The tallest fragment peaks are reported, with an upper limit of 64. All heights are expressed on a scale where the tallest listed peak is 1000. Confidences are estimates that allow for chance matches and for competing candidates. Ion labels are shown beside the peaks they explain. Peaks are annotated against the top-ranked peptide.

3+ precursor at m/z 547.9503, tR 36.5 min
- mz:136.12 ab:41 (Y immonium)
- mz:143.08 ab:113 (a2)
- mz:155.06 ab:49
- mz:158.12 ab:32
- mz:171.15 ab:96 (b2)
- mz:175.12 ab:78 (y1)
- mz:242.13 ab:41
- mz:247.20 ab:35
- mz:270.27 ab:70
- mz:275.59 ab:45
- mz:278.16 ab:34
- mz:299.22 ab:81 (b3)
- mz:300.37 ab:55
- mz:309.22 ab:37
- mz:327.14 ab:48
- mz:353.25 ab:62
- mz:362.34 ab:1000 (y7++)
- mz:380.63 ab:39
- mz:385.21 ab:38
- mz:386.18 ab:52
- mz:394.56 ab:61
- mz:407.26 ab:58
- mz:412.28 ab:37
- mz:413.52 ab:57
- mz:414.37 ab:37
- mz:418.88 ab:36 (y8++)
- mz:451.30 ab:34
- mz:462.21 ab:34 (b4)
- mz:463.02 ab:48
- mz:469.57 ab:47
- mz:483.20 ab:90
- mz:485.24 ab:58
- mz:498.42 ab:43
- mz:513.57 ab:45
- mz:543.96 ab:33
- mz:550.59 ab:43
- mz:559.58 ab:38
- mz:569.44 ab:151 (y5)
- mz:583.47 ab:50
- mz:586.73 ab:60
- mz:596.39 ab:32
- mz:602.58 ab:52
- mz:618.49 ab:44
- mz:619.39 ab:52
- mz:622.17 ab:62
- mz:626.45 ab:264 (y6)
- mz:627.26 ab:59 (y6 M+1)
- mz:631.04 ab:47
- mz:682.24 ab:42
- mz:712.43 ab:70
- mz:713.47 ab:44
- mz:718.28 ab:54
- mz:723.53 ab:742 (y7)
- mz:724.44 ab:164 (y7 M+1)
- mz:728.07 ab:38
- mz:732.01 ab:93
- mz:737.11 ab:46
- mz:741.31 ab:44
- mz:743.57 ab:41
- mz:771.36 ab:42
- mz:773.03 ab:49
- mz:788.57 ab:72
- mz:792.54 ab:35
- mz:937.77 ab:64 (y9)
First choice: VAQYNETLPGGVTHR
Estimated confidence: 0.99
Calculated mass: 1640.8271 Da
Error: +1.2 ppm
Cleavages seen: 9 of 14
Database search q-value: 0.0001
Observed mass: 1640.829 Da
Order not shown by the fragments: V1-A2, N5-E6, G11-H14

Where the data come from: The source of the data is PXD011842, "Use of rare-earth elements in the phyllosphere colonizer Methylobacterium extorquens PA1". organism=Methylorubrum extorquens PA1. Sample details: strain: PA1; material: bacterial cells. Enzyme used for proteolysis: trypsin. The fragmentation method was HCD, and the measurements were made on Orbitrap Fusion. MS2 resolution: low (0.5 m/z tolerance).